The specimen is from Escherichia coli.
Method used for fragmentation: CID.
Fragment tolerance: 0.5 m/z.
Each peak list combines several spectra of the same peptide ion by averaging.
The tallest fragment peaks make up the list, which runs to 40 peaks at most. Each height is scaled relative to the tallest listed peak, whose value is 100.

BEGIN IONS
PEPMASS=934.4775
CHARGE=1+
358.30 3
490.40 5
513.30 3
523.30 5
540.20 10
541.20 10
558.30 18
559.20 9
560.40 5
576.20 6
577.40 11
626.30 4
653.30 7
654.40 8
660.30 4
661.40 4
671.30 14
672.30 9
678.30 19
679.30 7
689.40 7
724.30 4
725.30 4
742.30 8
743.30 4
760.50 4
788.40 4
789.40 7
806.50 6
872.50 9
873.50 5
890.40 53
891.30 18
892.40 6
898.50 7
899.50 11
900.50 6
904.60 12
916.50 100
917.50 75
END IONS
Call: AGQTSMIAR, probability 0.99
Formula: C37H67N13O13S
Explained intensity: 35%
Taxon: Escherichia coli
Residues whose order the peaks leave open: A1-Q3, S5-R9
Marked peaks:
  558.30 b(6)-H2O+
  559.20 b(6)-H2O+ isotope
  577.40 y(5)+
  671.30 b(7)-H2O+
  678.30 y(6)+
  679.30 y(6)+ isotope
  916.50 precursor-H2O+